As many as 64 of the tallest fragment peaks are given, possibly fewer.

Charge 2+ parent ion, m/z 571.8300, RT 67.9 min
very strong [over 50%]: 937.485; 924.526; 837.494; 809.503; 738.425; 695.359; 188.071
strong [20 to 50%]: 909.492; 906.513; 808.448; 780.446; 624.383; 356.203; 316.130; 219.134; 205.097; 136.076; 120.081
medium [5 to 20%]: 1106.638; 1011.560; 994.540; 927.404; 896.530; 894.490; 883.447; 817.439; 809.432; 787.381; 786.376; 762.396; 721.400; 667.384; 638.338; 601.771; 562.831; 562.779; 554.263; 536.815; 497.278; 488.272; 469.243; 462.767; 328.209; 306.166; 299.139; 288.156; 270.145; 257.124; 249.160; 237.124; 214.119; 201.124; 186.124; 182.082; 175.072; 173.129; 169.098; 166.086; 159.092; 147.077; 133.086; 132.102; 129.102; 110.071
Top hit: APSRIVNVSSL, high
Mods: none | Molecular formula: C49H87N15O16 | Precursor error: -0.1 ppm | Bonds covered: 6 of 10 | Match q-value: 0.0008 | Organism: Homo sapiens | Measured neutral mass: 1141.645 Da
Fragment ions: 132.102 is y1 +L, 219.134 is y2 +S, 306.166 is y3 +S, 169.098 is b2 +AP, 624.383 is b6, 738.425 is b7 +N, 837.494 is b8 +V, 924.526 is b9 +S, 462.767 is b9^2+, 1011.560 is b10 +S, 201.124 is y2-H2O, 288.156 is y3-H2O, 721.400 is b7-NH3, 906.513 is b9-H2O, 994.540 is b10-NH3, 497.278 is b10-H2O^2+, 809.503 is a8, 896.530 is a9, 562.831 is precursor-H2O^2+, 667.384 is internal-PSRIVN
Looks chimeric with: RQAPGQGLEW, charge 2, m/z 571.29; its peaks: 205.097 is y1, 356.203 is b3, 638.338 is b6, 695.359 is b7, 786.376 is y7, 808.448 is b8, 937.485 is b9

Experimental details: Taxon: Homo sapiens. Sample details: material: primary tumor tissue (colon); clinical group: mucinous adenocarcinoma; extract: HLA class I peptides (W6/32 immunoprecipitation). Keep in mind that nobody digested this sample with a protease before measuring it. Instrument of acquisition: Orbitrap Ascend.